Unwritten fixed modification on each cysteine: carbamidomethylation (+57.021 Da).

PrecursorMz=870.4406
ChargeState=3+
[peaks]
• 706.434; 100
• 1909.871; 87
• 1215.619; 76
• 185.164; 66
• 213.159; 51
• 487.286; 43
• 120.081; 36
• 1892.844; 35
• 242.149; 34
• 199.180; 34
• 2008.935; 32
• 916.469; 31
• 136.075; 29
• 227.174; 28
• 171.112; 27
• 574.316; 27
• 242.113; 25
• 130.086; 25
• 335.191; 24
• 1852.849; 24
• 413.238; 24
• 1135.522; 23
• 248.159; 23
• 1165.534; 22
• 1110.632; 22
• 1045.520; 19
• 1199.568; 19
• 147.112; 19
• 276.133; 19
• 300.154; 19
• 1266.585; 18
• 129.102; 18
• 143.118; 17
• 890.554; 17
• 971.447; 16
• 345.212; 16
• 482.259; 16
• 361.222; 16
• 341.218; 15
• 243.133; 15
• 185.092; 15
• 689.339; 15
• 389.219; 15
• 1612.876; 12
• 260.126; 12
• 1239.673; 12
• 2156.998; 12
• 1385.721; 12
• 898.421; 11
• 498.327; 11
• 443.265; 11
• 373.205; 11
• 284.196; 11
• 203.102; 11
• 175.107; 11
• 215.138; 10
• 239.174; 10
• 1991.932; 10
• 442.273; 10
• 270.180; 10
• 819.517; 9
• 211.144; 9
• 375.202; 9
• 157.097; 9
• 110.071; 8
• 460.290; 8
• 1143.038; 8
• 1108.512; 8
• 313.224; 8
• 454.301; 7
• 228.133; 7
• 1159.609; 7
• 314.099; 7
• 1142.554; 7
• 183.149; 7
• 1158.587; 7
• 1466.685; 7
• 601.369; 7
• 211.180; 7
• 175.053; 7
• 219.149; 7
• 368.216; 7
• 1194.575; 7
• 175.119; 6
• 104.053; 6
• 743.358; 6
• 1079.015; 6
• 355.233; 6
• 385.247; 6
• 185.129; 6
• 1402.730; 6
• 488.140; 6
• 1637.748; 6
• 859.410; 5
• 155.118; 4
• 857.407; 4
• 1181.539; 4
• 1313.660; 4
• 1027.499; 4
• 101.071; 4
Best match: LVLGAFVGGSAGNSLTGHNNNFFSTK, 0.99
Mods: none
Theoretical neutral mass: 2608.3034 Da
Mass error: -1.3 ppm
Intensity explained: 39%
Cleavages seen: 17 of 25
Source protein: Ficolin-1 (FCN1, O00602)
Observed mass: 2608.300 Da
Order taken from the database: L1-V2, L3-A5, S10-A11, G12-N13, S14-L15, N20-F22
Fragment matches: 110.07: immonium H; 120.08: immonium F; 129.10: y1-18; 130.09: y1-17; 147.11: y1; 185.16: a2; 213.16: b2; 242.15: int. LGA; 248.16: y2; 270.18: int. VLG; 276.13: int. GAF; 335.19: y3; 341.22: int. VLGA; 375.20: int. GAFV; 389.22: int. LGAF; 454.30: b5; 482.26: y4; 601.37: b6; 857.41: y7; 898.42: y17^2; 971.45: y8; 1108.51: y9; 1165.53: y10; 1266.59: y11; 1466.69: y13; 1637.75: y15; 1852.85: y18; 1892.84: y19-17; 1909.87: y19; 2008.94: y20

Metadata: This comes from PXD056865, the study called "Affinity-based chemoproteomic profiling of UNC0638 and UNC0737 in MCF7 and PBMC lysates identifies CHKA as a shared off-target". Sample from Homo sapiens. Sample details: strain: peripheral blood mononuclear cells; material: whole cell lysate; extract: affinity pull-down on immobilised UNC0965 (biotinylated UNC0638). Protease used: trypsin. Acquired on Q Exactive. Note that fragments of known charge are reported as if singly charged.